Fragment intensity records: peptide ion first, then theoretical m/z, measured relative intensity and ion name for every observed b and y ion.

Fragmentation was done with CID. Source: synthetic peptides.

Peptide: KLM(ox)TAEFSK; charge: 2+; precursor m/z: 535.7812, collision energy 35
234.145 21 y2
242.186 9 b2
281.157 12 b5^2
381.213 65 y3
389.222 6 b3
415.192 3 y7^2
462.728 12 b8^2
471.734 12 y8^2
490.269 6 b4
510.256 12 y4
561.307 6 b5
581.293 12 y5
682.341 47 y6
690.349 44 b6
829.376 79 y7
837.417 32 b7
924.450 38 b8
942.460 100 y8

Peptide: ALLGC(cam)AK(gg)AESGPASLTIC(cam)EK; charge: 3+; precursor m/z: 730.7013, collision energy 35
276.155 3 y2
298.213 11 b3
325.663 1 y5^2
355.234 8 b4
382.205 2 y6^2
414.723 2 b7^2
436.186 32 y3
450.242 2 b8^2
509.766 100 y9^2
514.763 9 b9^2
515.265 18 b5
538.276 37 y10^2
549.270 41 y4
558.279 13 b10^2
581.792 17 y11^2
586.302 25 b6
586.790 24 b11^2
635.316 6 b12^2
646.314 15 y12^2
650.318 82 y5
670.835 38 b13^2
681.832 40 y13^2
714.351 20 b14^2
763.402 45 y6
770.893 18 b15^2
802.901 36 y14^2
821.417 25 b16^2
828.440 26 b7
838.420 30 y15^2
850.434 62 y7
877.959 14 b17^2
899.477 15 b8
918.435 53 y16^2
921.471 14 y8
946.946 88 y17^2
957.974 9 b18^2
1003.488 80 y18^2
1018.524 49 y9
1022.496 10 b19^2
1028.519 21 b9
1060.030 1 y19^2
1075.545 16 y10
1115.551 14 b10
1162.577 14 y11
1172.573 26 b11
1291.620 2 y12
1362.657 2 y13

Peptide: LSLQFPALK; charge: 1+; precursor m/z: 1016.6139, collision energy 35
331.234 2 y3
428.287 100 y4
442.266 2 b4
575.355 32 y5
589.334 6 b5
686.387 10 b6
703.414 10 y6
757.424 15 b7
816.498 16 y7
870.508 32 b8
903.530 7 y8

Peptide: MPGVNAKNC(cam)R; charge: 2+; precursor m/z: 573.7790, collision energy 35
175.119 1 y1
229.101 2 b2
286.122 5 b3
335.150 2 y2
381.687 4 y6^2
385.190 6 b4
431.222 6 y7^2
449.193 12 y3
459.732 37 y8^2
486.723 1 b9^2
499.233 6 b5
508.259 100 y9^2
577.287 4 y4
648.325 11 y5
698.365 5 b7
762.368 40 y6
812.408 1 b8
861.436 5 y7
918.457 18 y8
972.439 1 b9
1015.510 9 y9

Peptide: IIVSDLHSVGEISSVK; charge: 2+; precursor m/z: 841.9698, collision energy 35
326.244 5 b3
333.213 6 y3
409.735 2 y8^2
413.276 3 b4
420.245 18 y4
433.243 2 b8^2
453.251 5 y9^2
482.777 5 b9^2
511.287 5 b10^2
521.780 15 y10^2
528.303 21 b5
533.329 23 y5
575.809 6 b11^2
578.322 15 y11^2
632.351 11 b12^2
635.836 6 y12^2
641.387 18 b6
662.372 11 y6
675.867 3 b13^2
679.352 26 y13^2
719.393 87 y7
728.886 76 y14^2
768.917 5 b15^2
778.446 74 b7
785.428 23 y15^2
818.462 39 y8
865.478 15 b8
905.494 100 y9
964.546 24 b9
1021.568 6 b10
1042.553 90 y10
1150.610 29 b11
1155.637 32 y11
1263.694 16 b12
1270.664 18 y12
1350.726 6 b13
1357.696 27 y13
1437.758 3 b14
1456.764 19 y14
1536.827 6 b15

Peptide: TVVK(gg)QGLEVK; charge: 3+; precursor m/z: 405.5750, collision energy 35
201.123 12 b2
246.181 3 y2
271.668 1 b4^2
300.192 2 b3
335.698 2 b5^2
375.224 1 y3
458.267 7 y7^2
485.272 1 b8^2
488.308 1 y4
507.801 100 y8^2
545.329 6 y5
557.335 1 y9^2
673.388 2 y6

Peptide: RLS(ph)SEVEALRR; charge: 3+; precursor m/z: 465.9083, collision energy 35
175.119 23 y1
222.656 2 y3^2
258.174 57 y4^2
270.192 21 b2
322.696 7 y5^2
331.220 3 y2
372.230 100 y6^2
376.671 1 b6^2
437.191 8 b3
441.192 3 b7^2
444.304 8 y3
480.267 62 y8^2
515.341 18 y4
563.766 20 y9^2
611.303 20 b10^2
620.308 22 y10^2
644.384 3 y5
653.265 24 b5
743.452 1 y6
752.334 4 b6
881.376 6 b7

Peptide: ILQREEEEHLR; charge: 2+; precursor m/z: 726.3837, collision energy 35
227.175 2 b2
288.203 6 y2
355.234 6 b3
425.262 70 y3
511.335 17 b4
514.256 2 b8^2
549.270 3 y8^2
554.305 82 y4
582.786 44 b9^2
613.300 26 y9^2
639.328 19 b10^2
640.378 11 b5
669.842 8 y10^2
683.347 45 y5
769.420 43 b6
812.390 17 y6
898.463 80 b7
941.432 32 y7
1027.505 100 b8
1164.564 25 b9
1277.648 44 b10

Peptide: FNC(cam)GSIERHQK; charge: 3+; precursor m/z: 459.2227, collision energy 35
262.119 19 b2
275.171 2 y2
284.669 3 y4^2
349.191 1 y5^2
405.733 6 y6^2
422.149 7 b3
449.249 9 y7^2
477.759 46 y8^2
551.248 3 b9^2
557.775 100 y9^2
566.203 1 b5
568.331 2 y4
614.796 71 y10^2

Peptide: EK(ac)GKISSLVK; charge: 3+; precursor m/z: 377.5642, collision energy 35
147.113 5 y1
223.652 4 y4^2
246.181 5 y2
267.168 11 y5^2
299.682 1 b5^2
300.155 2 b2
323.710 18 y6^2
343.198 1 b6^2
357.177 15 b3
359.265 78 y3
387.758 11 y7^2
416.269 100 y8^2
443.256 1 b8^2
446.297 32 y4
485.272 1 b4
492.790 2 b9^2
501.321 2 y9^2
533.329 34 y5
646.413 5 y6

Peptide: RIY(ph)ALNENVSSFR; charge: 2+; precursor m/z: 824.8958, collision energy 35
270.192 5 b2
322.187 12 y2
409.219 20 y3
470.718 5 b7^2
476.728 2 y8^2
496.251 68 y4
513.222 15 b3
527.740 5 b8^2
568.788 6 y10^2
577.274 16 b9^2
584.259 19 b4
595.320 31 y5
664.306 2 b11^2
690.303 1 y11^2
697.343 43 b5
709.363 100 y6
737.840 3 b12^2
746.845 3 y12^2
811.386 42 b6
838.405 33 y7
940.429 81 b7
952.448 42 y8
1054.472 46 b8
1065.532 24 y9
1136.569 32 y10
1153.540 82 b9
1240.572 6 b10
1327.604 2 b11
1379.599 20 y11
1474.673 9 b12
1492.683 23 y12

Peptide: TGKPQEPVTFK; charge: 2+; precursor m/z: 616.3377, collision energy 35
287.171 6 b3
294.181 2 y2
395.229 3 y3
473.256 7 y8^2
512.283 2 b5
537.303 20 y9^2
543.285 2 b10^2
565.814 3 y10^2
591.350 12 y5
641.325 7 b6
720.393 3 y6
837.446 4 b8
848.451 2 y7
938.494 4 b9
945.504 100 y8
1085.563 4 b10

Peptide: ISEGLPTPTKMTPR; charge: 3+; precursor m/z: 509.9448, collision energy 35
201.123 9 b2
272.172 1 y2
330.166 1 b3
373.219 1 y3
387.187 3 b4
415.731 9 y7^2
466.255 6 y8^2
500.271 21 b5
504.260 9 y4
514.781 3 y9^2
571.324 7 y10^2
578.308 2 b11^2
597.324 2 b6
599.834 41 y11^2
632.355 2 y5
664.356 100 y12^2
677.358 1 b13^2
707.872 70 y13^2
830.455 3 y7

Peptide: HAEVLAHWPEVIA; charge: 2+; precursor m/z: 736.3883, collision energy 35
437.214 2 b4
472.741 1 b8^2
521.267 1 b9^2
528.303 7 y5
550.298 3 b5
585.788 15 b10^2
621.336 11 b6
635.322 100 b11^2
691.864 78 b12^2
714.382 8 y6
758.394 6 b7
851.441 2 y7
922.478 3 y8
944.474 18 b8
1035.562 3 y9
1134.631 2 y10
1170.569 2 b10
1263.673 4 y11
1269.637 5 b11
1334.710 1 y12